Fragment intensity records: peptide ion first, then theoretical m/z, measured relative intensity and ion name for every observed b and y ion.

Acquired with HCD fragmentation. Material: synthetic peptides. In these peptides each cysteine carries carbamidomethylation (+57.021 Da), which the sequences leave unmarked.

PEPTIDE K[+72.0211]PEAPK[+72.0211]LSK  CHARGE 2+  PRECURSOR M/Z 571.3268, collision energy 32
147.113, 1.000 = y1 / 234.145, 0.318 = y2 / 298.176, 0.521 = b2 / 322.703, 0.011 = y5++ / 347.229, 0.094 = y3 / 398.216, 0.112 = b6++ / 427.219, 0.188 = b3 / 471.269, 0.441 = y8++ / 498.256, 0.181 = b4 / 547.345, 0.039 = y4
595.309, 0.085 = b5 / 644.398, 0.449 = y5 / 715.435, 0.392 = y6 / 795.425, 0.125 = b6 / 844.477, 0.283 = y7 / 941.530, 0.660 = y8 / 995.541, 0.036 = b8

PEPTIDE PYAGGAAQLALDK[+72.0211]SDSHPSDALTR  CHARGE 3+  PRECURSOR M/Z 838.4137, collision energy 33
175.119, 0.334 = y1 / 261.123, 0.015 = b2 / 332.160, 0.020 = b3 / 380.203, 0.042 = y7++ / 389.182, 0.019 = b4 / 389.251, 0.064 = y3 / 446.203, 0.122 = b5 / 460.288, 0.594 = y4 / 575.315, 0.117 = y5 / 759.400, 1.000 = y7
896.458, 0.077 = y8 / 899.453, 0.086 = y16++ / 900.457, 0.045 = b10 / 926.447, 0.019 = b18++ / 1034.519, 0.027 = y19++ / 1098.517, 0.145 = y10 / 1128.568, 0.032 = b12

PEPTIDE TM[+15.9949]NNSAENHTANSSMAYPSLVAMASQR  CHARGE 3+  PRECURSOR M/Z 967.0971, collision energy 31
175.119, 0.219 = y1 / 249.090, 0.120 = b2 / 332.166, 0.012 = y6++ / 461.247, 0.171 = y4 / 477.176, 0.031 = b4 / 530.284, 0.166 = y10++ / 592.287, 0.148 = y5 / 611.816, 0.061 = y11++ / 651.262, 0.007 = b12++ / 663.324, 0.324 = y6
694.778, 0.025 = b13++ / 762.393, 0.370 = y7 / 803.815, 0.009 = b15++ / 839.333, 0.047 = b16++ / 875.477, 0.077 = y8 / 962.509, 0.082 = y9 / 1015.390, 0.006 = b9 / 1059.562, 1.000 = y10 / 1118.984, 0.029 = b21++ / 1187.475, 0.019 = b11
1222.625, 0.102 = y11 / 1269.079, 0.012 = y24++ / 1301.517, 0.005 = b12 / 1326.100, 0.036 = y25++ / 1424.703, 0.040 = y13 / 1511.734, 0.007 = y14 / 1598.766, 0.013 = y15

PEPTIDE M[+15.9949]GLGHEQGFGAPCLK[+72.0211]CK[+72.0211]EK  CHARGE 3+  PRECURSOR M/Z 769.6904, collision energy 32
147.113, 1.000 = y1 / 205.064, 0.035 = b2 / 276.155, 0.045 = y2 / 418.713, 0.012 = y5++ / 476.271, 0.116 = y3 / 487.213, 0.144 = b9++ / 512.229, 0.143 = b5 / 515.724, 0.111 = b10++ / 551.243, 0.074 = b11++ / 555.270, 0.028 = y7++
641.271, 0.016 = b6 / 741.360, 0.601 = y11++ / 769.871, 0.010 = y12++ / 826.351, 0.027 = b8 / 836.418, 0.034 = y5 / 949.502, 0.065 = y6 / 973.420, 0.115 = b9 / 1080.514, 0.021 = y18++ / 1080.979, 0.035 = b18++ / 1101.478, 0.212 = b11
1277.623, 0.030 = y9 / 1481.713, 0.006 = y11

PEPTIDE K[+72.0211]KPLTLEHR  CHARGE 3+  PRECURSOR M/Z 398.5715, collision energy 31
156.593, 0.215 = y2++ / 165.113, 0.008 = b2++ / 175.119, 0.597 = y1 / 221.114, 0.168 = y3++ / 277.656, 0.322 = y4++ / 312.178, 1.000 = y2 / 320.705, 0.090 = b5++ / 328.180, 0.165 = y5++ / 329.218, 0.472 = b2 / 384.722, 0.018 = y6++
426.271, 0.036 = b3 / 433.248, 0.324 = y7++ / 441.220, 0.916 = y3 / 497.296, 0.101 = y8++ / 510.298, 0.025 = b8++ / 539.355, 0.130 = b4 / 554.305, 0.755 = y4 / 640.403, 0.138 = b5 / 655.352, 0.407 = y5 / 753.487, 0.064 = b6
768.436, 0.074 = y6 / 865.489, 0.024 = y7